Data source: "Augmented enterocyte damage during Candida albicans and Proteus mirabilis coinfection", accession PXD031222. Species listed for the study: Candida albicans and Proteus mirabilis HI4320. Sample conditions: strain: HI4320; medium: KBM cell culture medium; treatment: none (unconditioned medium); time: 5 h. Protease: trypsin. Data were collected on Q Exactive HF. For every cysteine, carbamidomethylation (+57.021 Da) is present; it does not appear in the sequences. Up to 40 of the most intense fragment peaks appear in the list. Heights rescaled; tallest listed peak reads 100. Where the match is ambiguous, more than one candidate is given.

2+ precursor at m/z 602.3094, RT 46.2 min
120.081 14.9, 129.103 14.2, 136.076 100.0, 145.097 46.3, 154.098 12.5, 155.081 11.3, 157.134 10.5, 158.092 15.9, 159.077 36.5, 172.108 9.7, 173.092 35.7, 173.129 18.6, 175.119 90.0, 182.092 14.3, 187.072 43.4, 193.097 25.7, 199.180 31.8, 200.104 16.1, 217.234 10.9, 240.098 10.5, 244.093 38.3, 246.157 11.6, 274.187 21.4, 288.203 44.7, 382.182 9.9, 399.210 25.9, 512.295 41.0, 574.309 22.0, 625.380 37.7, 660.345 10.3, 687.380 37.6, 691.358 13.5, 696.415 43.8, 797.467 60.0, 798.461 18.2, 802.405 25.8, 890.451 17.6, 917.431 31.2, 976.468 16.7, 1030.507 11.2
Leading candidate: DAGYTAIISHR, probability 99%
Modified residues: none
Formula: C52H82N16O17
Precursor mass error: -0.1 ppm
Explained intensity: 57%
Bonds covered: 8 of 10
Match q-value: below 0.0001
Taxon: Proteus mirabilis
Precursor neutral mass: 1202.604 Da
Stretches of unproven order: D1-A2, S9-H10
Peaks accounted for:
136.076,imm(Y)
145.097,int(TA-CO)
155.081,int(TA-H2O)
158.092,y1-NH3+
159.077,a2+
173.092,int(TA)
175.119,y1+
187.072,b2+
244.093,b3+
382.182,y3-NH3+
399.210,y3+
512.295,y4+
625.380,y5+
696.415,y6+
797.467,y7+